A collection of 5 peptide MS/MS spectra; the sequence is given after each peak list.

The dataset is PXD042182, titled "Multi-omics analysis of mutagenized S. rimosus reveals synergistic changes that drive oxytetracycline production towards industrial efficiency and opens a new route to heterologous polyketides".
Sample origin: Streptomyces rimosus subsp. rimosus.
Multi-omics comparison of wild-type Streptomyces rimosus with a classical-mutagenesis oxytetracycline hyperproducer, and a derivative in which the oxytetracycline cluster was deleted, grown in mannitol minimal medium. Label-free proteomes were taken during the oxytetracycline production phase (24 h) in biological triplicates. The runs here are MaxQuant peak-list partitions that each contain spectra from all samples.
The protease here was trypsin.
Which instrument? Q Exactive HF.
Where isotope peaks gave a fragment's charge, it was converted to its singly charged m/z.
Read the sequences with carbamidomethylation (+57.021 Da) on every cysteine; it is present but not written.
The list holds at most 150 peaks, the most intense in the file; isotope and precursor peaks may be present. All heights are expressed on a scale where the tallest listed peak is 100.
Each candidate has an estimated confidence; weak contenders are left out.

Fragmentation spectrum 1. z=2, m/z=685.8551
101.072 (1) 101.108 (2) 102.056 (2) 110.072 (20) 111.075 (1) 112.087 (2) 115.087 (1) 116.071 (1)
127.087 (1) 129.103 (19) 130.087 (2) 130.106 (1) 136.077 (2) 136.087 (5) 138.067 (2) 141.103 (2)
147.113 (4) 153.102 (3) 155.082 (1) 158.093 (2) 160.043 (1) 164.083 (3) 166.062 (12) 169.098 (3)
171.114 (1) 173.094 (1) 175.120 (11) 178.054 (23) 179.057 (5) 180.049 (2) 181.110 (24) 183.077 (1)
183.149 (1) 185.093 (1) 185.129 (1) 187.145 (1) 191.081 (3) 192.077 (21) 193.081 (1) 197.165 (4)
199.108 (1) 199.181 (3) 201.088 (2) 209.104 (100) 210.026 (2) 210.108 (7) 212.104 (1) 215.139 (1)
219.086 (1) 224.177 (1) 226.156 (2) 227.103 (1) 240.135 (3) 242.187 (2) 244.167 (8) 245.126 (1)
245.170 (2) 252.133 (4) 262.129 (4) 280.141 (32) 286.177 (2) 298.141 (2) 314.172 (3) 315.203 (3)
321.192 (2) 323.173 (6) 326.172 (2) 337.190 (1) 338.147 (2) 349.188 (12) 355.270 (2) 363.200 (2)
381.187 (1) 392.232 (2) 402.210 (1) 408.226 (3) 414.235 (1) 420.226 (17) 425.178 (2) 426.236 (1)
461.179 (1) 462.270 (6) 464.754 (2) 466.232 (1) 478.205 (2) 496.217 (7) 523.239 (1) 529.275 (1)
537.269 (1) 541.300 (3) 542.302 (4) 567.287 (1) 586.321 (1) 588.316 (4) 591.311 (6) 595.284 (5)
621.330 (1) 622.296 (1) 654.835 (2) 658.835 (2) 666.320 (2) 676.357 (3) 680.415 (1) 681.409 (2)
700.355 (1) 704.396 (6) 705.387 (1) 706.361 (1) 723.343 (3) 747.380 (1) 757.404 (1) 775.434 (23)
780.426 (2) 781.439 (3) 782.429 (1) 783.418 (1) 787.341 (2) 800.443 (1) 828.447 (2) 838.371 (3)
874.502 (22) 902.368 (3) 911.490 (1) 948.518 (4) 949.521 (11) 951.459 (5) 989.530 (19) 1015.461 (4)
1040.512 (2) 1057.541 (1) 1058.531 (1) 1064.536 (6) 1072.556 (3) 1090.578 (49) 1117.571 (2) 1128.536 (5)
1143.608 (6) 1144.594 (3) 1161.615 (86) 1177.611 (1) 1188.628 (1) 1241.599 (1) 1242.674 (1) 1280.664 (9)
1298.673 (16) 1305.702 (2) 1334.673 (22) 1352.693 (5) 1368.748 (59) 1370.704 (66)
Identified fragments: 102.056 (imm(E)) | 110.072 (imm(H)) | 111.075 (imm(H) iso1) | 112.087 (imm(R-NH3)) | 155.082 (int. AT-H2O) | 158.093 (y1-NH3) | 171.114 (int. VA) | 173.094 (int. AT) | 175.120 (y1) | 181.110 (a2) | 185.129 (int. AL) | 209.104 (b2) | 210.108 (b2 iso1) | 245.126 (y2-NH3) | 262.129 (b3-H2O) | 280.141 (b3) | 314.172 (int. ALE) | 363.200 (y3) | 381.187 (b4) | 425.178 (int. HATD) | 462.270 (y4) | 478.205 (b5-H2O) | 496.217 (b5) | 567.287 (a6) | 591.311 (y5) | 595.284 (b6) | 666.320 (b7) | 676.357 (precursor-H2O^2) | 704.396 (y6) | 775.434 (y7) | 874.502 (y8) | 989.530 (y9) | 1090.578 (y10) | 1143.608 (y11-H2O) | 1144.594 (y11-NH3) | 1161.615 (y11) | 1280.664 (y12-H2O) | 1298.673 (y12)
Possible identities:
  AHATDVALEVTSR picked at isotope +1 (90%)
Mods: none; Monoisotopic mass: 1368.6997 Da; Measured neutral mass: 1369.696 Da (M+1 peak)

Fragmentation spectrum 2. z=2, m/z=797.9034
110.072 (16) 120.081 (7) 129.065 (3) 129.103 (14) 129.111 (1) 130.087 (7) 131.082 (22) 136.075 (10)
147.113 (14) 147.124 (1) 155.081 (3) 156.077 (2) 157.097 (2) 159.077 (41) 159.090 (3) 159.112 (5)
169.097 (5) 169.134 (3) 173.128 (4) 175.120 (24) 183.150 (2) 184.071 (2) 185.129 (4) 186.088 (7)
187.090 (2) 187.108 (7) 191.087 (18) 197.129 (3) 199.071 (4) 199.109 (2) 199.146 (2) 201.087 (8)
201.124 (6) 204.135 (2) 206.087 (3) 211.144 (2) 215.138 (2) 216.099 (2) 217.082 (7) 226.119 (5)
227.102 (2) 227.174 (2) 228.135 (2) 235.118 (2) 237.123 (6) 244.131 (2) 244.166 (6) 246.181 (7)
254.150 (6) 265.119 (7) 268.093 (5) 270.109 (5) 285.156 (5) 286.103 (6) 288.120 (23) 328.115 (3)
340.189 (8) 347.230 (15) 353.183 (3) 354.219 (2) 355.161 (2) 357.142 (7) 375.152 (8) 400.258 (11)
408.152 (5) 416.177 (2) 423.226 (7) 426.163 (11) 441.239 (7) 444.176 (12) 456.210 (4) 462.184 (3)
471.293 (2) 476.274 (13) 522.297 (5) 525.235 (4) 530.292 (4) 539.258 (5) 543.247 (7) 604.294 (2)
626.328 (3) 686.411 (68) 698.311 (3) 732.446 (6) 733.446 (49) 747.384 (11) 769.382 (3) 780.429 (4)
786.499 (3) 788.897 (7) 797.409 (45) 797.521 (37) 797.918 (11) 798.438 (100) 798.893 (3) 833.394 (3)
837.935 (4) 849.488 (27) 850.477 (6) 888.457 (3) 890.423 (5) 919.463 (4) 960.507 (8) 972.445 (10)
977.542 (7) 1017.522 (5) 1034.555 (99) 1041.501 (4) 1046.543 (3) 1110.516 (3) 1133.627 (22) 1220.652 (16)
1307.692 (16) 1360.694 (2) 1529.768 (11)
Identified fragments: 129.103 (y1-H2O) | 130.087 (y1-NH3) | 131.082 (a2) | 136.075 (imm(Y)) | 147.113 (y1) | 157.097 (int. VG) | 159.077 (b2) | 159.112 (int. SV-CO) | 169.097 (int. SV-H2O) | 173.128 (int. TV-CO) | 183.150 (int. PI-CO) | 186.088 (int. GQ) | 187.090 (int. GQ iso1) | 187.108 (int. SV) | 199.071 (int. ES-H2O) | 201.087 (int. AE) | 201.124 (int. TV) | 211.144 (int. PI) | 217.082 (int. ES) | 226.119 (int. SVG-H2O) | 244.131 (int. SVG) | 246.181 (y2) | 270.109 (b3-H2O) | 285.156 (int. VGQ) | 288.120 (b3) | 340.189 (int. PIE) | 347.230 (y3) | 357.142 (b4-H2O) | 375.152 (b4) | 441.239 (int. PIET) | 444.176 (b5-H2O) | 462.184 (b5) | 476.274 (y4) | 543.247 (b6-H2O) | 686.411 (y6) | 788.897 (precursor-H2O^2) | 960.507 (y8-NH3) | 977.542 (y8) | 1017.522 (y9-NH3) | 1034.555 (y9) | 1133.627 (y10) | 1220.652 (y11) | 1307.692 (y12)
Possible identities:
  SAESSVGQYPIETVK (99%)
Mods: none; Monoisotopic mass: 1593.7886 Da; Measured neutral mass: 1593.792 Da

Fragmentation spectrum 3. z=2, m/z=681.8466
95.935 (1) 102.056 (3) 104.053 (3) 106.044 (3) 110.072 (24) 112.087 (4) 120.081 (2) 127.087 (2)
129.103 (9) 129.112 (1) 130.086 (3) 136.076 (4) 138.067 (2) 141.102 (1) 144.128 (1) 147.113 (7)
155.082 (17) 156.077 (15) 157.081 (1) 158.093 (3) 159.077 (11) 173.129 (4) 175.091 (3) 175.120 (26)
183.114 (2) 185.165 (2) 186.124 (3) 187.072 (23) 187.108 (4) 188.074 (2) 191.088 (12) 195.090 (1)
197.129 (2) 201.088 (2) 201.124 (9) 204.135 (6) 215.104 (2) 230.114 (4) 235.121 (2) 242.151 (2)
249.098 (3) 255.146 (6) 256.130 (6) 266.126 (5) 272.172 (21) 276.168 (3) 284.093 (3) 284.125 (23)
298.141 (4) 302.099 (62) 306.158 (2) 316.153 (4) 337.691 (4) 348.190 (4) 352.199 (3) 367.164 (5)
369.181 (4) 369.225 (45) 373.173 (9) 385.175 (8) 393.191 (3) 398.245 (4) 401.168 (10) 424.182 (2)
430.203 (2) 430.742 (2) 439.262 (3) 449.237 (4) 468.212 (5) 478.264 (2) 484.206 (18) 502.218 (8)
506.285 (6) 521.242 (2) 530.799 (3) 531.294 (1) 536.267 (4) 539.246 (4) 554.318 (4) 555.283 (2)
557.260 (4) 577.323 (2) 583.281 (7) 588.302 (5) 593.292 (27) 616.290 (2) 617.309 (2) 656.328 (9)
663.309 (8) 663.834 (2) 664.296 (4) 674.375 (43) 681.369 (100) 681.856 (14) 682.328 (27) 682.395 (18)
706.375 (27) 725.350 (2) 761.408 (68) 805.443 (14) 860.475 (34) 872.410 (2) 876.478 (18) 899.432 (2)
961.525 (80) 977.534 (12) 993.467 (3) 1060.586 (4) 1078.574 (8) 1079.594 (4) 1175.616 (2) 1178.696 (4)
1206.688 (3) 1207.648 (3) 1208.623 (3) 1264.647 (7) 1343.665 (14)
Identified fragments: 110.072 (imm(H)) | 112.087 (imm(R-NH3)) | 158.093 (y1-NH3) | 159.077 (a2) | 173.129 (int. VT-CO) | 175.120 (y1) | 183.114 (int. VT-H2O) | 187.072 (b2) | 187.108 (int. VS) | 188.074 (b2 iso1) | 201.124 (int. VT) | 215.104 (int. DV) | 235.121 (int. HP) | 255.146 (y2-NH3) | 256.130 (int. SPA) | 272.172 (y2) | 298.141 (int. DVT-H2O) | 302.099 (b3) | 306.158 (int. PAH) | 316.153 (int. DVT) | 337.691 (y6^2) | 352.199 (y3-NH3) | 369.225 (y3) | 373.173 (a4) | 393.191 (int. SPAH) | 401.168 (b4) | 430.742 (y8^2) | 484.206 (b5-H2O) | 502.218 (b5) | 506.285 (y4) | 530.799 (y10^2) | 577.323 (y5) | 674.375 (y6) | 761.408 (y7) | 860.475 (y8) | 961.525 (y9) | 993.467 (b10) | 1060.586 (y10) | 1175.616 (y11)
Possible identities:
  DADVTVSPAHPPR picked at isotope +1 (99%)
Mods: none; Monoisotopic mass: 1360.6735 Da; Measured neutral mass: 1361.679 Da (M+1 peak)

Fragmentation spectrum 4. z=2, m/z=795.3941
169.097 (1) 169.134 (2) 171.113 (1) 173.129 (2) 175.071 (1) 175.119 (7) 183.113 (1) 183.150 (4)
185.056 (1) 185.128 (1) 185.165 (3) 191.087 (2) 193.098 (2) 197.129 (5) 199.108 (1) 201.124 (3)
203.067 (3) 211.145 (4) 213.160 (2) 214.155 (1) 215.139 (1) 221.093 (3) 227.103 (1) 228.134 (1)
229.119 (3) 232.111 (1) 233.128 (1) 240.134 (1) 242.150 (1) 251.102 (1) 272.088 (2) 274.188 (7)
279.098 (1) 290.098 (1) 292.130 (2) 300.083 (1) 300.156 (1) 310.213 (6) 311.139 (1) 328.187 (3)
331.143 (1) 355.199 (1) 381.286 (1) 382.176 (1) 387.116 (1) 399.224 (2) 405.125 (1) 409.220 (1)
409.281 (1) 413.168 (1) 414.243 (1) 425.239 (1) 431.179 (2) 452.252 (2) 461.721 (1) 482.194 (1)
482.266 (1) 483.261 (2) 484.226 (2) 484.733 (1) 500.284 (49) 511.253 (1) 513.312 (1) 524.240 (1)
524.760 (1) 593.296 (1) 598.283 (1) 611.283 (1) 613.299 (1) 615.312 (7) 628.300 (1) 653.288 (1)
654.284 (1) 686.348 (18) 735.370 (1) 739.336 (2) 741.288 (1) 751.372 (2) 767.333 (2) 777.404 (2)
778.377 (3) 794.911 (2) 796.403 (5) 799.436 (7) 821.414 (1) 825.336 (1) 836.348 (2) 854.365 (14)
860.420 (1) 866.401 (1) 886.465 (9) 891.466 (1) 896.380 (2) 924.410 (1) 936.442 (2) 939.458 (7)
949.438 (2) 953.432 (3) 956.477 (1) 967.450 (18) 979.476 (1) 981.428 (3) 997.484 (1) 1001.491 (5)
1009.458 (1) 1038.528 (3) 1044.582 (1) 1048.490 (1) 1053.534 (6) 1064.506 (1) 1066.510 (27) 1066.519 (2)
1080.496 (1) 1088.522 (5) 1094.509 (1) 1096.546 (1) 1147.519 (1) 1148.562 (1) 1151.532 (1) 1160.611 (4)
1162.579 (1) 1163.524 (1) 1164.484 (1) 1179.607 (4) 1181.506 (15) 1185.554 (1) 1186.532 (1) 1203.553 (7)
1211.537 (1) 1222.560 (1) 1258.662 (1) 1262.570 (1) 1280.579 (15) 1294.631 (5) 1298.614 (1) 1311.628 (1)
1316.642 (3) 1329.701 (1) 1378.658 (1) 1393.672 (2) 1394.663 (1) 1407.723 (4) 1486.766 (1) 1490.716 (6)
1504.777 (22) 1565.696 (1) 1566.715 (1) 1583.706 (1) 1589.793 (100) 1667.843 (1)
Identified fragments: 169.134 (a2) | 175.119 (y1) | 197.129 (b2) | 310.213 (b3) | 381.286 (a4) | 409.220 (y3) | 409.281 (b4) | 767.333 (y6) | 896.380 (y7) | 1009.458 (y8) | 1164.484 (y10-NH3) | 1181.506 (y10) | 1262.570 (y11-H2O) | 1280.579 (y11) | 1393.672 (y12) | 1394.663 (y12 iso1) | 1490.716 (y13) | 1589.793 (precursor)
Possible identities:
  VPIVN[+0.9840]GIEQDDFSR (90%)
Mods: deamidation on N5; Monoisotopic mass: 1588.7733 Da; Measured neutral mass: 1588.774 Da

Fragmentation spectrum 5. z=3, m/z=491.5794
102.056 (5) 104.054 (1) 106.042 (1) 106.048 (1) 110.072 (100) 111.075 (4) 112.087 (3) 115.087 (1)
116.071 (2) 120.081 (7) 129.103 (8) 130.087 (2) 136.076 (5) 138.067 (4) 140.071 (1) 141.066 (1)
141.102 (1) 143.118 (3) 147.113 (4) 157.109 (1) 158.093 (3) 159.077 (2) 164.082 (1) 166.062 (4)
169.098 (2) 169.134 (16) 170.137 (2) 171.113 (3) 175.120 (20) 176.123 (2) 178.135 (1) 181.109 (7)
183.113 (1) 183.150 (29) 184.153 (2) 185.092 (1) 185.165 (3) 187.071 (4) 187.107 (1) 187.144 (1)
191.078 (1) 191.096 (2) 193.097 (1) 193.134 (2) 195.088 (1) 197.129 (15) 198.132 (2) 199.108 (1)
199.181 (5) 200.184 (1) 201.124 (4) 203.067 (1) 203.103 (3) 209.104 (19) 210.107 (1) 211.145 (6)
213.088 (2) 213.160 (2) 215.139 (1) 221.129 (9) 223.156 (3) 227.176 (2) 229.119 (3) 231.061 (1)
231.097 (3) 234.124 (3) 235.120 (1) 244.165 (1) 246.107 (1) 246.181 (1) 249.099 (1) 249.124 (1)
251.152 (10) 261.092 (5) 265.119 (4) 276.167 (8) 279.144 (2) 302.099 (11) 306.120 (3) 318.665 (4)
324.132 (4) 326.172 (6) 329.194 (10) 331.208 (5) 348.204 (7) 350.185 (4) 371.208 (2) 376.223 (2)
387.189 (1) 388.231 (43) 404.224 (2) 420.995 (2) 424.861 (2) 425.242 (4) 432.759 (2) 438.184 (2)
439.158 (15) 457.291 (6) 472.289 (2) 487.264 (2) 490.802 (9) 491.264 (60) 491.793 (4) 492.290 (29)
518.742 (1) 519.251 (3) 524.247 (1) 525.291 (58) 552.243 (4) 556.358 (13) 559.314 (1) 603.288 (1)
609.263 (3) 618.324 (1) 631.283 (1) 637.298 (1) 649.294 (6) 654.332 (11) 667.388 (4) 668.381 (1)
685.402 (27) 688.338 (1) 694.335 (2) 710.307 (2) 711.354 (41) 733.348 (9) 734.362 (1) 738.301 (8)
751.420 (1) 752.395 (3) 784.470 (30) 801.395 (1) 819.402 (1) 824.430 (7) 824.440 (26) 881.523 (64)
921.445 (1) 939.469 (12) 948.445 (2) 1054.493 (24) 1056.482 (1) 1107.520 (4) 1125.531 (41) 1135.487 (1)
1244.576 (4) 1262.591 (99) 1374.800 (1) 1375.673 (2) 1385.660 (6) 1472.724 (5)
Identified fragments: 102.056 (imm(E)) | 110.072 (imm(H)) | 111.075 (imm(H) iso1) | 112.087 (imm(R-NH3)) | 143.118 (int. LG-CO) | 157.109 (y1-H2O) | 158.093 (y1-NH3) | 159.077 (int. AD-CO) | 171.113 (int. LG) | 175.120 (y1) | 176.123 (y1 iso1) | 181.109 (int. HA-CO) | 183.150 (a2) | 184.153 (a2 iso1) | 187.071 (int. AD) | 193.134 (b2-H2O) | 195.088 (int. HG) | 201.124 (int. DL-CO) | 203.067 (int. DD-CO) | 209.104 (int. HA) | 210.107 (int. HA iso1) | 211.145 (b2) | 223.156 (int. LH-CO) | 229.119 (int. DL) | 231.061 (int. DD) | 251.152 (int. LH) | 302.099 (int. ADD) | 318.665 (y6-H2O^2) | 324.132 (int. HAD) | 331.208 (y3) | 348.204 (b3) | 371.208 (y4-NH3) | 388.231 (y4) | 439.158 (int. HADD) | 518.742 (y10-H2O^2) | 525.291 (y5) | 631.283 (b6-H2O) | 649.294 (b6) | 654.332 (y6) | 688.338 (y13^2) | 694.335 (y7-NH3) | 711.354 (y7) | 801.395 (b8-H2O) | 819.402 (b8) | 824.440 (y8) | 939.469 (y9) | 948.445 (b9) | 1054.493 (y10) | 1107.520 (y11-H2O) | 1125.531 (y11) | 1244.576 (y12-H2O) | 1262.591 (y12) | 1375.673 (y13) | 1472.724 (precursor)
Possible identities:
  PLHADDLGEHGGVR (99%)
Mods: none; Monoisotopic mass: 1471.7168 Da; Measured neutral mass: 1471.716 Da